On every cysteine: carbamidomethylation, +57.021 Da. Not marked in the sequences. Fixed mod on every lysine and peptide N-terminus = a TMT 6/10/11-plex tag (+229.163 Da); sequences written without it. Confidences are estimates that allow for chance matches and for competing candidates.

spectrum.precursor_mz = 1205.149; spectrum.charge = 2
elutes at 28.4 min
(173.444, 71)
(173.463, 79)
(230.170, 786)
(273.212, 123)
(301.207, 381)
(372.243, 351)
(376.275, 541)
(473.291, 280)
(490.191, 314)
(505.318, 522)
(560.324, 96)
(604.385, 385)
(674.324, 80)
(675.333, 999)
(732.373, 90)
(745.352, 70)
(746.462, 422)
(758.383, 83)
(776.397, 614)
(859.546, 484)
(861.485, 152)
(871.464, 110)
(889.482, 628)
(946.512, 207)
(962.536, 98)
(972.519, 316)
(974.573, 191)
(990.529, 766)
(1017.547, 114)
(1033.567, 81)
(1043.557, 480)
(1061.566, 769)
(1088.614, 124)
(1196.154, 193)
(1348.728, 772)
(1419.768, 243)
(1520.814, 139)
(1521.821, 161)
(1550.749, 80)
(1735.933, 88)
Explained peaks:
- whole tag, 230.170
- y10, 1348.728
- b9, 1061.566
- b8, 990.529
- b7, 889.482
- b6, 776.397
- y1, 376.275
- y2, 505.318
- y6, 859.546
- b9-H2O, 1043.557
- y5, 746.462
- y3, 604.385
- b1, 301.207
- b2, 372.243
- b8-H2O, 972.519
- int. PYND, 490.191
- b3, 473.291
- y11, 1419.768
- y7, 974.573
- y12 isotope, 1521.821
- a7, 861.485
- y12, 1520.814
- y8, 1088.614
- a1, 273.212
- b7-H2O, 871.464
- a8, 962.536
- b4, 560.324
- b6-H2O, 758.383
- a9, 1033.567
- b13, 1550.749
Interpretation: AATSDTLTAPYNDIAAVEK (firm)
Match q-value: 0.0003 | Precursor neutral mass: 2408.283 Da

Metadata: Sample: Arabidopsis thaliana. Experimental condition: material: seedling. Digestion was done with trypsin. Spectra from Q Exactive, fragmentation method HCD.